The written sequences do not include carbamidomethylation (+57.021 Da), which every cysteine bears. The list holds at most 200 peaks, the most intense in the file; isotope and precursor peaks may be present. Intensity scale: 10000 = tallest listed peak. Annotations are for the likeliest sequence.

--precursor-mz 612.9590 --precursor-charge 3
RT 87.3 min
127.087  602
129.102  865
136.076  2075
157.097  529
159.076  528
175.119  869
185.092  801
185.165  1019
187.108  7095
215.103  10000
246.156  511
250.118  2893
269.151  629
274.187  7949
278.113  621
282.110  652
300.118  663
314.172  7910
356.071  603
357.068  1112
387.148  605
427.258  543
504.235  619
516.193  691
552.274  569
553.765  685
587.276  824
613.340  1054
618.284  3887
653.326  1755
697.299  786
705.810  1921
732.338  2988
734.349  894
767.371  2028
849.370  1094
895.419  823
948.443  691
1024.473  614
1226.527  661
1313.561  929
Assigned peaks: 215.103 b2 | 274.187 y2 | 314.172 b3 | 187.108 a2 | 136.076 imm. Y | 767.371 y6 | 705.810 y12++ | 653.326 y5 | 1313.561 y11 | 175.119 y1 | 895.419 y7 | 185.092 PS internal | 697.299 y12-NH3++ | 516.193 PSDSE internal | 300.118 PSD internal | 1226.527 y10 | 282.110 PSD-H2O internal | 1024.473 y8 | 387.148 PSDS internal | 552.274 y4 | 427.258 b4 | 157.097 PS-CO internal
Putative IDs:
1. DVVIPSDSEQNTYDVR	very high
Modifications: none | Chemical formula: C77H121N21O31 | Mass error: +0.8 ppm | Cleavages seen: 12 of 15 | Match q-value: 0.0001 | Protein match: Acetyl-CoA carboxylase (pod-2, H2L0M0) | Species: Caenorhabditis elegans | Observed mass: 1835.855 Da | Stretches of unproven order: D1-V2, D7-S8, Y13-D14

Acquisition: The sample derives from Caenorhabditis elegans. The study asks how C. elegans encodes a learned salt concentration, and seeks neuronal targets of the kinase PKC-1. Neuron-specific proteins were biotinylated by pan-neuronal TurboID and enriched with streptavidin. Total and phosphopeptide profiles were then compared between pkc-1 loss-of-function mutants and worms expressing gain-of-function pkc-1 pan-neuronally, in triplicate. Proteins were cut into peptides with trypsin. The mass spectrometer used was Q Exactive HF, with HCD as the fragmentation method.